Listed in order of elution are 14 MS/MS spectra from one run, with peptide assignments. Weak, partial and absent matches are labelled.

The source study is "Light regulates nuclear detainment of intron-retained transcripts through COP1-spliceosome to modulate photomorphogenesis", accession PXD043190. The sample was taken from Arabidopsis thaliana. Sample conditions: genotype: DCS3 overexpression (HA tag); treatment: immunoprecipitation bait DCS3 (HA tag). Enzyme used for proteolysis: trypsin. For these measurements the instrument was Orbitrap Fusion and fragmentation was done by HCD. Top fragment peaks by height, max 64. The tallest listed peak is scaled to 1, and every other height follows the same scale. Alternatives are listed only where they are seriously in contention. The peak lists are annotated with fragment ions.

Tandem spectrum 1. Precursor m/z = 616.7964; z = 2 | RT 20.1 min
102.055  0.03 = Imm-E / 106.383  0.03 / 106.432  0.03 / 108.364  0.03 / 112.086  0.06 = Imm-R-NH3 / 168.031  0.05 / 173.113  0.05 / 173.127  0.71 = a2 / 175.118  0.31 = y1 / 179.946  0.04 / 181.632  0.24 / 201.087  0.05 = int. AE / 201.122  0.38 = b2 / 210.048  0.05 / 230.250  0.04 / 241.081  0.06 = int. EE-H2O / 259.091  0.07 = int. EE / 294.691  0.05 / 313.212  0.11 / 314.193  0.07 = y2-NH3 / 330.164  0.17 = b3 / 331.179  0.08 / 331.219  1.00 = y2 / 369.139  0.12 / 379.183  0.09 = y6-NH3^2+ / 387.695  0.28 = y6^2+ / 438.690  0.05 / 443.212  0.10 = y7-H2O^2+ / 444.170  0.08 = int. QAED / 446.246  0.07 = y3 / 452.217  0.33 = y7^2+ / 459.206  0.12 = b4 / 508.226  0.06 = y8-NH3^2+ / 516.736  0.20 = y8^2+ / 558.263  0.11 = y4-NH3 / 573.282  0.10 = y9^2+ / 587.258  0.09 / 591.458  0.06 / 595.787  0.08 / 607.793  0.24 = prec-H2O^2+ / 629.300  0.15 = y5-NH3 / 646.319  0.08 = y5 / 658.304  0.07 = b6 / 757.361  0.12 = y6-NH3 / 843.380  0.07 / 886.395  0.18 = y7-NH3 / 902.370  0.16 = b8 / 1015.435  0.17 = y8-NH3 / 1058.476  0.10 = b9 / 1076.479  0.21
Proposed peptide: SLEEQAEDRR (confident)

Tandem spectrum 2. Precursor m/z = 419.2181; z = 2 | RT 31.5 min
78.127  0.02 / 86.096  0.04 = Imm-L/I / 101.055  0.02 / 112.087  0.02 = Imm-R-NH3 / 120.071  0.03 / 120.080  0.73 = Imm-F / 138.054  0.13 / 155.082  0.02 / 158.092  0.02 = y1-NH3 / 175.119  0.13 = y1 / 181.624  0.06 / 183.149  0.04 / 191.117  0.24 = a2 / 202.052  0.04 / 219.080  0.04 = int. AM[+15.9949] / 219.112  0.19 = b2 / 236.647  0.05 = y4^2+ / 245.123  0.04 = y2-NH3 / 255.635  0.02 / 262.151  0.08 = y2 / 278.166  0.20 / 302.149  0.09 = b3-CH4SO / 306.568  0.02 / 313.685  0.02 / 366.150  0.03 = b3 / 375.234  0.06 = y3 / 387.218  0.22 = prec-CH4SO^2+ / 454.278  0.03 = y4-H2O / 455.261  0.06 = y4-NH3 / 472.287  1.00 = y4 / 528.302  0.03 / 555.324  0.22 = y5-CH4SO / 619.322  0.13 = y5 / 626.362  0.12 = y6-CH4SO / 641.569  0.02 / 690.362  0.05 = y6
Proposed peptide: FAM[+15.9949]PLSR (confident)

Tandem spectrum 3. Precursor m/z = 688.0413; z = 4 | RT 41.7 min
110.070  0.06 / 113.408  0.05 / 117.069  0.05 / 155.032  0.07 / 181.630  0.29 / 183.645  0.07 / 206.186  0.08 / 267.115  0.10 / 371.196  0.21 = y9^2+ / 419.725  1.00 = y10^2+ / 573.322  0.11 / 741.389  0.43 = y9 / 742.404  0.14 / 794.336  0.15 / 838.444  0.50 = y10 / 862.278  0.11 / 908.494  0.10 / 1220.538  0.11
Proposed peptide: M[+15.9949]YQGAGGEAGGPGASGMDDDAPPASGGAGPK (unlikely); else MYQGAGGEAGGPGASGM[+15.9949]DDDAPPASGGAGPK (unlikely)

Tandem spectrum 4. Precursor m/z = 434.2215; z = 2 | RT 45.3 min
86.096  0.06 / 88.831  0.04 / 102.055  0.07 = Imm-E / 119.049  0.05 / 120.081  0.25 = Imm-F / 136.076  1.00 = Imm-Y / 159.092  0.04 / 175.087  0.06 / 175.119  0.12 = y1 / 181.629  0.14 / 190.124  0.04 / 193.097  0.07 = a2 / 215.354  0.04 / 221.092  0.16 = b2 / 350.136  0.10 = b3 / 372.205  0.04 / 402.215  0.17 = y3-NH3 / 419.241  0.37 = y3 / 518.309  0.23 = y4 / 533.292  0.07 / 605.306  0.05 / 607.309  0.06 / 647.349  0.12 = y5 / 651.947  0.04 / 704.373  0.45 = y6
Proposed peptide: YGEVPFR (confident)

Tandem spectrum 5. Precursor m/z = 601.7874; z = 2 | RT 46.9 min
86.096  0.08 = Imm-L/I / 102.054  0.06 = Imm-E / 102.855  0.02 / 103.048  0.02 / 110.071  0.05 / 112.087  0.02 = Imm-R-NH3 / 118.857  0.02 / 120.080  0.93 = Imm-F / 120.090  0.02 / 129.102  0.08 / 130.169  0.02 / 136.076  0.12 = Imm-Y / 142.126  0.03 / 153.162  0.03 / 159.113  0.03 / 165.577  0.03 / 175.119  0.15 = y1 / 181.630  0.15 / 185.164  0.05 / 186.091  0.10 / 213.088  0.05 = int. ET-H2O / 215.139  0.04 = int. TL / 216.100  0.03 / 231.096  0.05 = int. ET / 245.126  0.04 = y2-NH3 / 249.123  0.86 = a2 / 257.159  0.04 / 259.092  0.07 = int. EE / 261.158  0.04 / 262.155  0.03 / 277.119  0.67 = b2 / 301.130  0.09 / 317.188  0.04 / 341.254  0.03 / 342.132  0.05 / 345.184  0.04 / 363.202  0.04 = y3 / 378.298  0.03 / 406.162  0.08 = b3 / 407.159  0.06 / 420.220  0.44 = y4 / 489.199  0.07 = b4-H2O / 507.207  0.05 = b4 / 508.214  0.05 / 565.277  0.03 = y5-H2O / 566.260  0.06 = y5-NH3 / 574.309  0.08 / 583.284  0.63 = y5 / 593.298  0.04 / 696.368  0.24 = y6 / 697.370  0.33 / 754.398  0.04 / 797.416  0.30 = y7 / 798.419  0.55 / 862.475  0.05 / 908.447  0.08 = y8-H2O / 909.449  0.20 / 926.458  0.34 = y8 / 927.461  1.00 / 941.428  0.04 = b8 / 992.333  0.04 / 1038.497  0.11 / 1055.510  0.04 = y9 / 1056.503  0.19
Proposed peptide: FEETLYGTSR (confident)

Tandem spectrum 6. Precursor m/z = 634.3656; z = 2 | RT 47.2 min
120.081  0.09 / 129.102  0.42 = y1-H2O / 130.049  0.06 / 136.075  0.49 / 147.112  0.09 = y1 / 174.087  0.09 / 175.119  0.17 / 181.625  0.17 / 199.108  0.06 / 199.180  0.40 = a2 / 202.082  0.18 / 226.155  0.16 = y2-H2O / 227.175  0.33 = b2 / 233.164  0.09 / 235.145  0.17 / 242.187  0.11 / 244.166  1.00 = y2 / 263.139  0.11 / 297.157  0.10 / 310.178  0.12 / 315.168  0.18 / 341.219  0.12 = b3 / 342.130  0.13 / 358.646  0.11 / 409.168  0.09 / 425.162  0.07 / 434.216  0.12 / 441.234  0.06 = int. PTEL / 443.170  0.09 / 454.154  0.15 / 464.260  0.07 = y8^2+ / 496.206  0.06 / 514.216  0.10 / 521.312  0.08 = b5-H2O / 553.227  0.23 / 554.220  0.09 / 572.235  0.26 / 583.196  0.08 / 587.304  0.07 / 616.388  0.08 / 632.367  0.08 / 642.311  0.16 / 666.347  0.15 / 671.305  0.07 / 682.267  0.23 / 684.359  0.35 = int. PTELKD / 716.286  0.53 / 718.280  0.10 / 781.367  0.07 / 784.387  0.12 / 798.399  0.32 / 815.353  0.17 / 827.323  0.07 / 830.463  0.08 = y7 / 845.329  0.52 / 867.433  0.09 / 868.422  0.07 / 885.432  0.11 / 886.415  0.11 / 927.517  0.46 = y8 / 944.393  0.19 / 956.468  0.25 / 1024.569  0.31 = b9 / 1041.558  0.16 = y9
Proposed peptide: LLNPTELKDPK (confident)

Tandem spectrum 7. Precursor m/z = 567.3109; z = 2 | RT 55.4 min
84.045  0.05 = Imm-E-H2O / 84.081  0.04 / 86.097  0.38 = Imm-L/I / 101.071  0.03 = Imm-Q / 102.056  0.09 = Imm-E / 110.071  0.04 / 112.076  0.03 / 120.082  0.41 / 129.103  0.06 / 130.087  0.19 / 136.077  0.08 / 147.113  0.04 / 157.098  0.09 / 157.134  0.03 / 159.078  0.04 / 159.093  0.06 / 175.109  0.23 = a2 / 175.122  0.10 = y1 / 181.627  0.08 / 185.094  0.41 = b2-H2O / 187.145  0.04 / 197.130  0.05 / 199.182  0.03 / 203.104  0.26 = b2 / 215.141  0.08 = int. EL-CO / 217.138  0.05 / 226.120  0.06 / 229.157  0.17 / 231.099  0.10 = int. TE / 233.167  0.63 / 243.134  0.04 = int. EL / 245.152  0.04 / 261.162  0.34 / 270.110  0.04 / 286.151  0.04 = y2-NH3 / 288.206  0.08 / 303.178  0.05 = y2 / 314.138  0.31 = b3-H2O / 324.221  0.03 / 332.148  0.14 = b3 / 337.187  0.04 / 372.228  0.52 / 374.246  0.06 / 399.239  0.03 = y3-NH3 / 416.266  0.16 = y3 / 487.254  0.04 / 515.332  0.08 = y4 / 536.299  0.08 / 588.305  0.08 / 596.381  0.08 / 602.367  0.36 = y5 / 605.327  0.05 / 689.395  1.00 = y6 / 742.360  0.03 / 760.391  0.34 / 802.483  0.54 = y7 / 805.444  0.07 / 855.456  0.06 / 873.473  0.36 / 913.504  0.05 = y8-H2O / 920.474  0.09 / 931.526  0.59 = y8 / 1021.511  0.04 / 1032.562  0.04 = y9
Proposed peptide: TTELSSVLQR (confident)

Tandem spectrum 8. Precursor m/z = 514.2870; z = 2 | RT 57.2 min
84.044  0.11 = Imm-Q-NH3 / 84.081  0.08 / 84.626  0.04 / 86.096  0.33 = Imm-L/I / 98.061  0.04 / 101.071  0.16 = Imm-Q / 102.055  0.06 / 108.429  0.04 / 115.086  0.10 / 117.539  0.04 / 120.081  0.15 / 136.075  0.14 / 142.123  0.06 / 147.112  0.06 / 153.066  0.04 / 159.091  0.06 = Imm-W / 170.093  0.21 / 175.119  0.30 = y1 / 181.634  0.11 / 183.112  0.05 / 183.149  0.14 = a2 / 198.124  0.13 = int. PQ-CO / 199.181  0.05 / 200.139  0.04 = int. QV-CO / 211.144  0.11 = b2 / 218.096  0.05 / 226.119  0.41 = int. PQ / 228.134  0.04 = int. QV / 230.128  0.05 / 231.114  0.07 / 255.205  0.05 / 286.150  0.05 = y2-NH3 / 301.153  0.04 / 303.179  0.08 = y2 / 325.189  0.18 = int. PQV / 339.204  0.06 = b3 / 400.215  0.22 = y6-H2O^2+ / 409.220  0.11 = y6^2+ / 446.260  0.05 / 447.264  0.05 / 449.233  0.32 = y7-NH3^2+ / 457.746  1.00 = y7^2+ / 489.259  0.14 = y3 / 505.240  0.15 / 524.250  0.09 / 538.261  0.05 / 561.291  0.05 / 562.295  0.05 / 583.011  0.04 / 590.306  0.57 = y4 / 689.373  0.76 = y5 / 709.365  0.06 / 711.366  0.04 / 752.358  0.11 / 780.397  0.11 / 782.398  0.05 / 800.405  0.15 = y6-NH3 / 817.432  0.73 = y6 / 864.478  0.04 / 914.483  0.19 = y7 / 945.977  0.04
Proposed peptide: LPQVTWQR (confident)

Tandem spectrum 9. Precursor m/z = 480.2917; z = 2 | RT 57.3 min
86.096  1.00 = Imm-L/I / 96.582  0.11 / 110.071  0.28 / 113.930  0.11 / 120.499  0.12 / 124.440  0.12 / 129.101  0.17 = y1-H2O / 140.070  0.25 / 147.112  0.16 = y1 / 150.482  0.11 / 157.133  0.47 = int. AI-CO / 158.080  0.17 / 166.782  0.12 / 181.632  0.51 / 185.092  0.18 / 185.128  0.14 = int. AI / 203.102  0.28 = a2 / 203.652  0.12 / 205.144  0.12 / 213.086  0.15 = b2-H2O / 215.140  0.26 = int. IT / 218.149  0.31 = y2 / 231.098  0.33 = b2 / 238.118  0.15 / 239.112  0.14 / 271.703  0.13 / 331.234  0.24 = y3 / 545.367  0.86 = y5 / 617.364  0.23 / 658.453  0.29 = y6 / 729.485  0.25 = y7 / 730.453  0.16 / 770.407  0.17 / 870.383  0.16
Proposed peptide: ETAITILAK (confident)

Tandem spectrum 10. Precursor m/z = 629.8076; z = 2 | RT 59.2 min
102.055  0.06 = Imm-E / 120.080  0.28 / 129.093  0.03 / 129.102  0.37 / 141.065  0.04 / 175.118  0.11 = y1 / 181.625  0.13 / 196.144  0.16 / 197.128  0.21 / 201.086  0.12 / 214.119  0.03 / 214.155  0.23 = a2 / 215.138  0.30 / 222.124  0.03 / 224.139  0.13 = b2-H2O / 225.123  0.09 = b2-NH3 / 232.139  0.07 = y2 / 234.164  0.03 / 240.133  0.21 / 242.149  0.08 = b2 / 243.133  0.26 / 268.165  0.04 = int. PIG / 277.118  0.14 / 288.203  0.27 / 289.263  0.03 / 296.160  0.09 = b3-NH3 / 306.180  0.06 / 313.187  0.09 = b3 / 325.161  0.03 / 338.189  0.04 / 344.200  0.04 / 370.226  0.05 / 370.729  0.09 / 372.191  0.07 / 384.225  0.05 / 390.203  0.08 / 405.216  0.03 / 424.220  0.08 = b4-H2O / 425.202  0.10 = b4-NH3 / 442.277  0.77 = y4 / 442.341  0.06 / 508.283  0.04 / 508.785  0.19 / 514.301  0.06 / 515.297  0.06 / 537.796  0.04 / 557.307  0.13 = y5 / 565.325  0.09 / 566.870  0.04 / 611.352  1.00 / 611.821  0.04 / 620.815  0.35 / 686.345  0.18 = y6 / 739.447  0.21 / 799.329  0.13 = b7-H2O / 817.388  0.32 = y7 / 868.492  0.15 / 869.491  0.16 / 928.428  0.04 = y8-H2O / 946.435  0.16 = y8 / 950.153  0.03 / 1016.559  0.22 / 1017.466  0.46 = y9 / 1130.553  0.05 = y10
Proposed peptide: QLAEMEDPIGR (confident)
Probable second peptide in the scan: ELFEKPPELR (2+, m/z 629.34): b2 243.133, y2 288.203, b3 390.203, y4 514.301, y5 611.352, y6 739.447, y7 868.492

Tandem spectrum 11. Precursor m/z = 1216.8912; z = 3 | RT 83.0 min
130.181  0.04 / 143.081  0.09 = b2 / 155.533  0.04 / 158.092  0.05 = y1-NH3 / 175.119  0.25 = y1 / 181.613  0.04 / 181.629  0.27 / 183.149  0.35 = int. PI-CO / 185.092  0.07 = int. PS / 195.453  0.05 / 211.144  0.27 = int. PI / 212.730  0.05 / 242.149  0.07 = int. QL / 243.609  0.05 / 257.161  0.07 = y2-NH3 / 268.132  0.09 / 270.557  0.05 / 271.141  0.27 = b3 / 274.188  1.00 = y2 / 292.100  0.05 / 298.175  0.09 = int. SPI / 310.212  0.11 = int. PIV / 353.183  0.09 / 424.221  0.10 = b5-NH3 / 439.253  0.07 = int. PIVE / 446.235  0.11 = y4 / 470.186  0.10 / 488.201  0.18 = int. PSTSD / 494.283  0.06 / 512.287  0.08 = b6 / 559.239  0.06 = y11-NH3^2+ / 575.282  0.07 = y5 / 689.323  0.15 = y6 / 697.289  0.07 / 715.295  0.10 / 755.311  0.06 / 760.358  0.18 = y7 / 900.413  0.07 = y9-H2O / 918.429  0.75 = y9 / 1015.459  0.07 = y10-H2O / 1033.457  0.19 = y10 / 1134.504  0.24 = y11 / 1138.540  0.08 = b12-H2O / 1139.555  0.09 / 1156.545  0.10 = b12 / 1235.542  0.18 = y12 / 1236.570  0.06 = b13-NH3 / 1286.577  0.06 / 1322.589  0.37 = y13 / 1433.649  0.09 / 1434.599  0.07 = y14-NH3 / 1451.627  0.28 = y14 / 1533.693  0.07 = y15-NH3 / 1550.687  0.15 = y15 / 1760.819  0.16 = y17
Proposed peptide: AAQLGAGTLDEEPSTSDASSPIVESTTDGTANEGDVR (confident)

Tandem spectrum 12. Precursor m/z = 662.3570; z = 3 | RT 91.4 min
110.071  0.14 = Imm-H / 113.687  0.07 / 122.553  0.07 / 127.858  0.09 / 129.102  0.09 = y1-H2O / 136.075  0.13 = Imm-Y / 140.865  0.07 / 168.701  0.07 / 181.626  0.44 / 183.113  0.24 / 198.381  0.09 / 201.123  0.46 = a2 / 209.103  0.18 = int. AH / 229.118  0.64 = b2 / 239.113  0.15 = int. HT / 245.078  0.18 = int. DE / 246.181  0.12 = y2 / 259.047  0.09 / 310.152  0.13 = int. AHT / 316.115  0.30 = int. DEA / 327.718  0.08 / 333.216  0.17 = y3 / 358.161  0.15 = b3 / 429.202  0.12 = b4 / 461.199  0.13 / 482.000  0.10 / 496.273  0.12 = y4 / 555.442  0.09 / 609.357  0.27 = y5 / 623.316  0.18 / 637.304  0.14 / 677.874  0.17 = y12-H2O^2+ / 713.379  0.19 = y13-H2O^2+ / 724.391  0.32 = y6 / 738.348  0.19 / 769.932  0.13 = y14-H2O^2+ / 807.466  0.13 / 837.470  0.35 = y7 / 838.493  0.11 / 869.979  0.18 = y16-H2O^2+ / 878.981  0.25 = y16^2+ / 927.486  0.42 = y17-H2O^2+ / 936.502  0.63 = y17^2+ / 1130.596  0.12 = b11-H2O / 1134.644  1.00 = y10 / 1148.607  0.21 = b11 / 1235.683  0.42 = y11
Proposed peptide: IDEAIAHTPTVIDLYSVK (confident)

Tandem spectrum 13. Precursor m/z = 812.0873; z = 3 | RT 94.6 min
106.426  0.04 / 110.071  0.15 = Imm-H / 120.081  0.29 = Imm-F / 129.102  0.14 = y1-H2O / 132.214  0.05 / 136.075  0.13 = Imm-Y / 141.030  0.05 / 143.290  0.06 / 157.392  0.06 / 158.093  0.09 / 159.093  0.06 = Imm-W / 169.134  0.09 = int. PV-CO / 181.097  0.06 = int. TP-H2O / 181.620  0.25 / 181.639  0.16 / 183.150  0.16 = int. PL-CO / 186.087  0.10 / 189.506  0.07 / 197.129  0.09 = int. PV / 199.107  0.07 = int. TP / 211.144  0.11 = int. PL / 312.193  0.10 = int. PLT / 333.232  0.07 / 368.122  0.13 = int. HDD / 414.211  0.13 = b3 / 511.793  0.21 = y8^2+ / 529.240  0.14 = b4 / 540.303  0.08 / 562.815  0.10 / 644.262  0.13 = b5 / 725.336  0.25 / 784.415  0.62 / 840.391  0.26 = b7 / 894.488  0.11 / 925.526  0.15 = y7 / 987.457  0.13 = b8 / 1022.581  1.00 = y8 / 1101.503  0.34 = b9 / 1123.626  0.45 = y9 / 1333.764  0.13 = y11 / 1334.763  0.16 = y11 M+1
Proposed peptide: LYHDDPVFNPLTPWERPPIK (probable)

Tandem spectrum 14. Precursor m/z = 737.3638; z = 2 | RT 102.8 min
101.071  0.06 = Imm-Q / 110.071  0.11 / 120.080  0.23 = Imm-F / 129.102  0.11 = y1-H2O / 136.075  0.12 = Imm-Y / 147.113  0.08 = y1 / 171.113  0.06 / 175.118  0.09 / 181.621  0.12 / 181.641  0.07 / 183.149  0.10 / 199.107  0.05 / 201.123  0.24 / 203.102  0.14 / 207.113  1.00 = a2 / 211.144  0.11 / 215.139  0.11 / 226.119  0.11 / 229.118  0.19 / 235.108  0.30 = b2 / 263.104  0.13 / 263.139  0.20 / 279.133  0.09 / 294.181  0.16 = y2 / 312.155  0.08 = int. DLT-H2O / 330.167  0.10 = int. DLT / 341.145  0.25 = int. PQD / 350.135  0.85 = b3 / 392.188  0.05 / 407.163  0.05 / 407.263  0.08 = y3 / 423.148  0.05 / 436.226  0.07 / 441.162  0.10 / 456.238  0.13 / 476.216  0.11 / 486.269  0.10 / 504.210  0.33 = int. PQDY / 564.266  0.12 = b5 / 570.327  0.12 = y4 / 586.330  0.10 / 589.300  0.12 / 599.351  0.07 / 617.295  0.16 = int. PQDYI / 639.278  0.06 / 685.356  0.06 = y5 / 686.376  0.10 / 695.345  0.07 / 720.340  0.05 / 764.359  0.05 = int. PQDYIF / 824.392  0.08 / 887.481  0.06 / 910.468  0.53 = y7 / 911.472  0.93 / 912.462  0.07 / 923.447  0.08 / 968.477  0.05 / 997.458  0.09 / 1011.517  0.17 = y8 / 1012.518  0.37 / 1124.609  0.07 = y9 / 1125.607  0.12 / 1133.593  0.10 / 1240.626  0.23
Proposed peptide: SFDLTPQDYIFK (confident)